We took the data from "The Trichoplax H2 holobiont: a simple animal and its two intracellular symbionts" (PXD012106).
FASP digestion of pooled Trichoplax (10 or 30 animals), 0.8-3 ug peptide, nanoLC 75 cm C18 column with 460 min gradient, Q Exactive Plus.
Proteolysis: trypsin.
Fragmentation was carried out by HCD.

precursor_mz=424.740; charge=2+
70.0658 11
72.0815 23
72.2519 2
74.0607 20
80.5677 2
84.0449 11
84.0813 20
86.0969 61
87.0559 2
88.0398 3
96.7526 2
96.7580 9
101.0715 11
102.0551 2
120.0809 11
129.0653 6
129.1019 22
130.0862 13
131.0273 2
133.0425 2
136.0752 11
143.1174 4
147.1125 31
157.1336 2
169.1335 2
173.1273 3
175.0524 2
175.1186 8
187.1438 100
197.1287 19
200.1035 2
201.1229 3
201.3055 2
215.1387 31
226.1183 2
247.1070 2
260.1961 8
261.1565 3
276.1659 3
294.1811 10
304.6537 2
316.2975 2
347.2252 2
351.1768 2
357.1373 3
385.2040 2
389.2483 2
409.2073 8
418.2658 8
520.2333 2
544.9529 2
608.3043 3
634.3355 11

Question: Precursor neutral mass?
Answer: Take the m/z, subtract 1.00728, multiply what remains by 2, and you get 847.465 Da.

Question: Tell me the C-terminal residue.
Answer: Lysine, symbol K.

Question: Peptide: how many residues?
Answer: Number of residues: 8.

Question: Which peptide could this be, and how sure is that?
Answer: TLTDASIK - 98%

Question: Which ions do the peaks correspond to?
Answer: 187.1438 -> a2, 86.0969 -> Imm-L/I, 215.1387 -> b2, 147.1125 -> y1, 129.1019 -> y1-H2O, 74.0607 -> a1, 84.0813 -> Imm-K-NH3, 197.1287 -> b2-H2O, 130.0862 -> y1-NH3, 634.3355 -> y6, 418.2658 -> y4, 260.1961 -> y2, 201.1229 -> y4-NH3++, 88.0398 -> Imm-D, 347.2252 -> y3

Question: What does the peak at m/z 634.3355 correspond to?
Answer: The ion y6 accounts for m/z 634.3355: the last 6 residues (TDASIK), charge 1+.

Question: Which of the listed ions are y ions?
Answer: y1, y2, y3, y4 and y6.

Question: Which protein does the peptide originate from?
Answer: Delta(3,5)-Delta(2,4)-dienoyl-CoA isomerase, mitochondrial (TRIADDRAFT_20308, B3RL87, Trichoplax adhaerens), residues 202 to 209; number of other genes with the same peptide: 1.